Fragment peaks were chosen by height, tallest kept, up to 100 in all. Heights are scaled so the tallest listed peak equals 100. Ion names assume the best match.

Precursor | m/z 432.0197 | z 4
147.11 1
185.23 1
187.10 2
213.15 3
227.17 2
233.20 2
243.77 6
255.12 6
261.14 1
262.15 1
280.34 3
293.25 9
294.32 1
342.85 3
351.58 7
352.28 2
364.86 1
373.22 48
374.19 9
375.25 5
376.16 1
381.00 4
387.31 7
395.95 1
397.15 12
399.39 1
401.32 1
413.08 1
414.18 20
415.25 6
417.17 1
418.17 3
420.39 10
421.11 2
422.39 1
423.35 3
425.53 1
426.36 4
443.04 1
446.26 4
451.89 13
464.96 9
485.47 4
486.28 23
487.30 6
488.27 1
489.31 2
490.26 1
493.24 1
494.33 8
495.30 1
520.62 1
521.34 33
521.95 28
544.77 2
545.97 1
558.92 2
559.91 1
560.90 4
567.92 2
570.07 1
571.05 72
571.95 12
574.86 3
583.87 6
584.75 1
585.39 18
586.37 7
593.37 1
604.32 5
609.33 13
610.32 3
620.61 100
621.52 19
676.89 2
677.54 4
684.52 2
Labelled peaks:
373.22: y3
486.28: y4
585.39: y5
293.25: y5++
684.52: y6
420.39: b3
464.96: b8++
521.34: b9++
571.05: b10++
620.61: b11++
414.18: b11+++
451.89: b12+++
374.19: y3 isotope
487.30: y4 isotope
586.37: y5 isotope
Proposed sequence: YKKPAQLVLVVLPEK
Certainty: 0.99
Mods: none | Formula: C83H141N19O20 | Precursor mass error: -6.0 ppm | Bond coverage: 6 of 14 | Protein's organism: Chlamydomonas reinhardtii | Residues whose order the peaks leave open: Y1-K3, P4-V8, P13-K15

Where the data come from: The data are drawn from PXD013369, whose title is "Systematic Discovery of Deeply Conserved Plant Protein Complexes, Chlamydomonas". The sample material stems from Chlamydomonas reinhardtii. The sample: run type: fraction series; strain: UTEX 2337 (cell wall-less); material: whole cells; extract: nuclear extract (CelLytic PN kit); method: size exclusion fractionation (BioSep-SEC-s4000), Orbitrap Fusion; fraction: 34. Digested with trypsin. Fragments were measured at unit resolution, so match them within 0.5 m/z.